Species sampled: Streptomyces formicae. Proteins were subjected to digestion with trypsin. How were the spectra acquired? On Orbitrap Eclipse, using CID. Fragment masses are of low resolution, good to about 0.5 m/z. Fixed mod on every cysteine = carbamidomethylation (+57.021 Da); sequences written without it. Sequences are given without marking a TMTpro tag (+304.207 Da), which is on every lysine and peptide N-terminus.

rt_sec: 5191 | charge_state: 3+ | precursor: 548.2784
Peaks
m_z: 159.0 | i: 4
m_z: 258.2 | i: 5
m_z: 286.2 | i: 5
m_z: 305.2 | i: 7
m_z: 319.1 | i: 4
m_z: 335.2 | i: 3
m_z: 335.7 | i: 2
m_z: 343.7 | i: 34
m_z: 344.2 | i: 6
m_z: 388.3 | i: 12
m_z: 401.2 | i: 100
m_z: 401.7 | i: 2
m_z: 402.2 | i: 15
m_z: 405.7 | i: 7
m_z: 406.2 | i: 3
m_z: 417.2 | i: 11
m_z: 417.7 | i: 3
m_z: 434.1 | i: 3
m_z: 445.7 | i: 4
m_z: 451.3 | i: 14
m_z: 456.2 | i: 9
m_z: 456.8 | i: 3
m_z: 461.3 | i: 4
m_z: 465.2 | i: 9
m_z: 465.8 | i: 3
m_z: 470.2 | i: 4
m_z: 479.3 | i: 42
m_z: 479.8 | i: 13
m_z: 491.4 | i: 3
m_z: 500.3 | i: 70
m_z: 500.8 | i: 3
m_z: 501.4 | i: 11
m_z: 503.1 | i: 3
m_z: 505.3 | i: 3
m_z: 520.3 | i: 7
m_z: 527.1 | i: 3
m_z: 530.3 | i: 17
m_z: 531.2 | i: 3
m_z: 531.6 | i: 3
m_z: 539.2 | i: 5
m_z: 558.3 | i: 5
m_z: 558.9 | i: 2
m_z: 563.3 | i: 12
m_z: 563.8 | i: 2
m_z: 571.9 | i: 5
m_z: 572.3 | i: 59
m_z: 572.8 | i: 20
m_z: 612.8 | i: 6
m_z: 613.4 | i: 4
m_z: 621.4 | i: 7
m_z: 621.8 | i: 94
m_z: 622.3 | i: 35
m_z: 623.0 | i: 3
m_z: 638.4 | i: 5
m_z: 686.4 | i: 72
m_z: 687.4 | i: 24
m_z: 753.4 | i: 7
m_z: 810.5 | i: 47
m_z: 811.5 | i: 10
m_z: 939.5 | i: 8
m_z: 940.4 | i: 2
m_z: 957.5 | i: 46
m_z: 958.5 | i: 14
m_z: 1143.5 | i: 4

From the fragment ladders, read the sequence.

A neutral mass of 1641.813 Da follows from the precursor at m/z 548.2784 with charge 3+.

Reading from the C-terminal end, the y series starts at water plus a proton (19.018):
y(n) 401.2: +382.2 = a gap of unknown composition
y(n) 500.3: +99.1 = V
y(n) 686.4: +186.1 = W
Whole peptide (MH+) minus the last y ion: 956.4 = a gap of unknown composition

b ladder, starting at 1.007 for a proton, read from the N-terminus:
b1 434.1: +433.1 = E with the terminal +304.21
b2 491.4: +57.3 = G
b3 638.4: +147.0 = F
b4 753.4: +115.0 = D
b5 810.5: +57.1 = G
b6 957.5: +147.0 = F
b7 1143.5: +186.0 = W

Putting the steps together: EGFDGFWV[gap 382.2]. This is not a full sequence.

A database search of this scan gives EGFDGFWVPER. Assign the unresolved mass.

382.2 = PER (calculated 382.196)
The whole peptide comes to 1641.811 Da, against 1641.813 measured.

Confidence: almost certain, 99%
Fragment matches: 401.2 (y3), 500.3 (y4), 686.4 (y5), 343.7 (y5++), 417.2 (y6++), 445.7 (y7++), 434.1 (b1), 491.4 (b2), 638.4 (b3), 753.4 (b4), 810.5 (b5), 405.7 (b5++), 957.5 (b6), 479.3 (b6++), 1143.5 (b7), 572.3 (b7++), 621.8 (b8++), 286.2 (y2-H2O), 939.5 (b6-H2O), 470.2 (b6-H2O++), 563.3 (b7-H2O++), 612.8 (b8-H2O++), 159.0 (imm(W)), 687.4 (y5 M+1), 811.5 (b5 M+1), 940.4 (b6-H2O M+1), 958.5 (b6 M+1)